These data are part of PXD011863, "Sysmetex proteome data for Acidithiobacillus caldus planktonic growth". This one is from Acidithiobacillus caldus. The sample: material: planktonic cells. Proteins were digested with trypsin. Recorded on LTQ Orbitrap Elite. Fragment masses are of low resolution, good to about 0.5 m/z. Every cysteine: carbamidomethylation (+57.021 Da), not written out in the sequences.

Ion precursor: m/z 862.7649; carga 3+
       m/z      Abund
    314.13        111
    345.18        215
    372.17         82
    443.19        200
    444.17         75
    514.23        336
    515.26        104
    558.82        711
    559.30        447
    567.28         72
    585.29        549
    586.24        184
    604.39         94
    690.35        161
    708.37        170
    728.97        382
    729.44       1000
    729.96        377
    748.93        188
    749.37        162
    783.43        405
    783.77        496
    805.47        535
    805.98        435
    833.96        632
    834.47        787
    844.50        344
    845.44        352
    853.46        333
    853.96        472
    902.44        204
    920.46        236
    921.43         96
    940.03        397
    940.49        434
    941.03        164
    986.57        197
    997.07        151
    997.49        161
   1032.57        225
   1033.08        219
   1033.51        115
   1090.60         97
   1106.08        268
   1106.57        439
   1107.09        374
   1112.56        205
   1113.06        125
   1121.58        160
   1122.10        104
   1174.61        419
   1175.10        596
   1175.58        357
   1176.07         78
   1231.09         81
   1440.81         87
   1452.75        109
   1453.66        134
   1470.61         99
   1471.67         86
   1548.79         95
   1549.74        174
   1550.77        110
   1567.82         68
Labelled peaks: y3 (345.18), y10 2+ (558.82), y14 2+ (748.93), y16 2+ (833.96), y18 2+ (940.49), y19 2+ (997.49), y20 2+ (1032.57), y21 2+ (1106.08), y22 2+ (1174.61), y22 3+ (783.77), b6 (708.37), b8 (920.46), b10 (1090.60), b14 (1470.61), b21 2+ (1121.58), y4-NH3 (443.19), b6-H2O (690.35), b8-H2O (902.44), b14-H2O (1452.75), b21-H2O 2+ (1112.56), b7 or y15 2+ (805.47), y4-NH3 13C (444.17), b14 13C (1471.67)
Candidate peptides:
#1 HTHFANPDGLPAPDQRSTALDVAR - 0.90
PTMs: none
Formula: C111H172N36O36
Monoisotopic mass: 2585.2735 Da
Precursor error: -0.2 ppm
Order taken from the database: H1-T2, P7-D8, G9-L10, P11-D14, Q15-D21, V22-R24